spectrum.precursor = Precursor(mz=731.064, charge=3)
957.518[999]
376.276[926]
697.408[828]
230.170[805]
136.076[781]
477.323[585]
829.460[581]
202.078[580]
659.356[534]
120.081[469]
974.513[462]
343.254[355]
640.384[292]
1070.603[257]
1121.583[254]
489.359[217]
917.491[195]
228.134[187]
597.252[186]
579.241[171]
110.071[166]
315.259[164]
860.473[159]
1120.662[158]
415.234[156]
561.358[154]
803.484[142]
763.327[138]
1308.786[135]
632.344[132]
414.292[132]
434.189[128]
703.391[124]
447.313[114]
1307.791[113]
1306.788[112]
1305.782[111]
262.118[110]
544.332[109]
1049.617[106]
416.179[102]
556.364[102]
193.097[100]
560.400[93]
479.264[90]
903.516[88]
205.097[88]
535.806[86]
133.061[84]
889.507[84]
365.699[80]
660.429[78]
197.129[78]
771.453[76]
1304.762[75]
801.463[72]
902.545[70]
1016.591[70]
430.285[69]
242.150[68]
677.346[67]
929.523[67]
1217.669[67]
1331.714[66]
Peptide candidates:
  (+229.16)-ISNN(+0.98)AVQIFGGYGYTK(+229.16) - 90%
  (+229.16)-ISN(+0.98)NAVQIFGGYGYTK(+229.16) - 5%
Positional isomers that this scan does not fully resolve.
Modifications: a TMT 6/10/11-plex tag on the N-terminus, deamidation on N4 and a TMT 6/10/11-plex tag on K16 | Molecular formula: C95[13C]8H157N21[15N]2O29 | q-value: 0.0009
Peak annotations (first sequence): 376.276 [y1+], 477.323 [y2+], 640.384 [y3+], 697.408 [y4+], 860.473 [y5+], 917.491 [y6+], 974.513 [y7+], 1121.583 [y8+], 343.254 [b1+], 430.285 [b2+], 544.332 [b3+], 659.356 [b4+], 829.460 [b6+], 957.518 [b7+], 1070.603 [b8+], 1217.669 [b9+], 1331.714 [b11+], 315.259 [a1+], 801.463 [a6+], 929.523 [a7+], 205.097 [internal-FG], 228.134 [internal-VQ], 242.150 [internal-QI], 262.118 [internal-FGG], 120.081 [Imm-F], 136.076 [Imm-Y], 230.170 [intact tag]

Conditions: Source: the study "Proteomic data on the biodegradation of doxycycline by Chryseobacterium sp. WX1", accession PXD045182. Organism of origin: Chryseobacterium sp. P567. Sample details: strain: WX1; material: cells; time: 24 h; medium: doxycycline degradation medium. Protease used: trypsin. MS2 spectra: HCD, acquired on Orbitrap Exploris 480.